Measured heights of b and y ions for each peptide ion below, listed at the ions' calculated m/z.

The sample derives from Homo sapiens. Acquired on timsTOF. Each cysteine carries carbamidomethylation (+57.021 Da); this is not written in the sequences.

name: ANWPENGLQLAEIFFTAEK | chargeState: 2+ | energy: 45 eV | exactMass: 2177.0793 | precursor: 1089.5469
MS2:
* 347.193 [93] y3
* 372.167 [97] b3
* 448.240 [57] y4
* 595.309 [100] y5
* 598.262 [82] b5
* 712.305 [42] b6
* 742.377 [48] y6
* 769.326 [44] b7
* 855.461 [32] y7
* 882.410 [33] b8
* 984.504 [55] y8
* 1010.469 [30] b9
* 1055.541 [40] y9
* 1123.553 [73] b10
* 1194.590 [46] b11
* 1436.717 [35] b13
* 1580.832 [65] y14
END

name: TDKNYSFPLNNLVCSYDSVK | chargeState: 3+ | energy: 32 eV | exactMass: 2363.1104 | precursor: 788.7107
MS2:
* 590.785 [61] b10^2+
* 611.304 [20] y5
* 647.807 [30] b11^2+
* 698.336 [79] y6
* 704.349 [100] b12^2+
* 709.315 [68] b6
* 754.874 [62] y13^2+
* 856.384 [62] b7
* 858.366 [61] y7
* 957.435 [41] y8
* 958.946 [77] b16^2+
* 1070.519 [55] y9
* 1184.562 [27] y10
* 1407.690 [48] b12
END

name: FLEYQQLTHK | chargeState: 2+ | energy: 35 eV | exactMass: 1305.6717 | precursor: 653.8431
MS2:
* 261.160 [17] b2
* 385.219 [62] y3
* 390.202 [64] b3
* 498.303 [67] y4
* 626.362 [40] y5
* 681.324 [100] b5
* 754.421 [25] y6
* 809.383 [20] b6
* 917.484 [27] y7
* 1023.515 [95] b8
* 1046.526 [43] y8
* 1160.573 [22] b9
END

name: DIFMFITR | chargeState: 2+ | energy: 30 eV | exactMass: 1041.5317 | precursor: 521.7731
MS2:
* 229.118 [66] b2
* 276.167 [30] y2
* 376.187 [30] b3
* 389.251 [35] y3
* 507.227 [17] b4
* 536.319 [100] y4
* 667.360 [84] y5
* 814.428 [92] y6
END

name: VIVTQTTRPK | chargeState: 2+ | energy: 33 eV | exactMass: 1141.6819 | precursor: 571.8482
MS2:
* 213.160 [14] b2
* 312.228 [28] b3
* 400.267 [16] y3
* 413.276 [19] b4
* 501.314 [14] y4
* 541.334 [15] b5
* 602.362 [26] y5
* 642.382 [18] b6
* 730.421 [100] y6
* 831.468 [74] y7
* 899.531 [21] b8
* 930.537 [71] y8
* 1043.621 [13] y9
END

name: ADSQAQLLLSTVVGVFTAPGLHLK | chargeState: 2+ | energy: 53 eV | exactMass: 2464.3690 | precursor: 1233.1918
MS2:
* 664.414 [71] y6
* 827.426 [89] b8
* 983.567 [99] y9
* 1139.657 [74] y11
* 1238.726 [100] y12
END